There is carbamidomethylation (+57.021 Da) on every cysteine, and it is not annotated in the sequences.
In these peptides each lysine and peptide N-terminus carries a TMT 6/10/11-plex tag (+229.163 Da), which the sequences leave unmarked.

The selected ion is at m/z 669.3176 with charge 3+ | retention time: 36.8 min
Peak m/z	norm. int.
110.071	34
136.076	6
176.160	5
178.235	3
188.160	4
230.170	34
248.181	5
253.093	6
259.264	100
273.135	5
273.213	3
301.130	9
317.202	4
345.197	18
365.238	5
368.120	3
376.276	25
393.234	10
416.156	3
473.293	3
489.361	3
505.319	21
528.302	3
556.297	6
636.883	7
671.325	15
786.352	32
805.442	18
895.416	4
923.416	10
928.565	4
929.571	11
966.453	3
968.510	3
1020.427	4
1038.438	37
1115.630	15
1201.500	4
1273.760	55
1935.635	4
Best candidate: YYDDHDYHYEK 0.99
Mods: only the fixed ones
Chemical formula: C87[13C]8H126N18[15N]2O28
Monoisotopic mass: 2004.9260 Da
Precursor mass error: +2.5 ppm
Share of listed intensity explained: 55%
Bonds covered: 9 of 10
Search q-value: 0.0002
Protein's organism: Bacillus subtilis
Observed mass: 2004.931 Da
Order taken from the database: H8-Y9
Peak identities: 110.071 [Imm-H], 136.076 [Imm-Y], 230.170 [intact tag], 253.093 [int. DH], 273.135 [int. YH-CO], 301.130 [int. YH], 365.238 [a1], 368.120 [int. DDH], 376.276 [y1], 393.234 [b1], 416.156 [int. HDY], 505.319 [y2], 528.302 [a2], 556.297 [b2], 671.325 [b3], 786.352 [b4], 805.442 [y4], 895.416 [a5], 923.416 [b5], 968.510 [y5], 1020.427 [b6-H2O], 1038.438 [b6], 1201.500 [b7]

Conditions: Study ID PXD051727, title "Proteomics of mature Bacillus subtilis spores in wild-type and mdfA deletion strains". This sample is of Bacillus subtilis PY79 origin. Sample details: strain: PY79; material: mature spores; extract: high pH reversed-phase peptide fraction; fraction: 2. Proteins were subjected to digestion with trypsin. Which instrument? Orbitrap Fusion.